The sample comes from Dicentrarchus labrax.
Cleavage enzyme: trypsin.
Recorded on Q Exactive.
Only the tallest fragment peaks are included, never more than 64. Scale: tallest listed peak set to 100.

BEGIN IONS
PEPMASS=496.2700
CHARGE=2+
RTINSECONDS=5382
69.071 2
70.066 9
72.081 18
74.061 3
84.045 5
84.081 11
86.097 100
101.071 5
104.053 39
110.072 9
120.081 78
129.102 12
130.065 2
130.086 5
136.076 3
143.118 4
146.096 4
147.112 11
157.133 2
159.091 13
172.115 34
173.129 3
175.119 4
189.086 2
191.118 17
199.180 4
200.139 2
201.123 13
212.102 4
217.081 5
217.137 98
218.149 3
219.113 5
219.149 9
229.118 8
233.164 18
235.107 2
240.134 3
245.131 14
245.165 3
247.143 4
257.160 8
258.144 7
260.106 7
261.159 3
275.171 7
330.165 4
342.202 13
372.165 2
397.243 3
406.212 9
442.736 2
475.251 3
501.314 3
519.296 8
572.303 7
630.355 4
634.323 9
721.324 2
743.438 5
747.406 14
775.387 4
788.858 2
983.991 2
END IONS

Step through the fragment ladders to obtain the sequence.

The precursor sits at m/z 496.2700 with charge 2+, so the neutral mass is 990.525 Da.

y ions: C-terminus first, starting mass water plus a proton (19.018):
y1 147.112: +128.094 = K
y2 275.171: +128.059 = Q
y3 406.212: +131.041 = M
y4 519.296: +113.084 = L/I
y5 634.323: +115.027 = D
y6 747.406: +113.083 = L/I
Remaining mass between the last y ion and MH+: 244.13 = a gap consistent with F + P, or L/I + M

Partial sequence: [244.13 Da]LDLMQK. L is written for L/I.

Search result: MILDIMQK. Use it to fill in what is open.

244.13: MI, 244.125 by calculation
Whole peptide: calculated 990.524 Da, measured 990.525.

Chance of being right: 0.99
Assignments: Q-NH3 immonium at 84.045, K-NH3 immonium at 84.081, L/I immonium at 86.097, Q immonium at 101.071, M immonium at 104.053, y1-H2O at 129.102, y1-NH3 at 130.086, y1 at 147.112, int. LD-CO at 201.123, a2 at 217.137, int. LD at 229.118, b2 at 245.131, y2-H2O at 257.160, y2-NH3 at 258.144, int. MQ at 260.106, y2 at 275.171, int. ILD at 342.202, y3 at 406.212, y4 at 519.296, y5 at 634.323, y6 at 747.406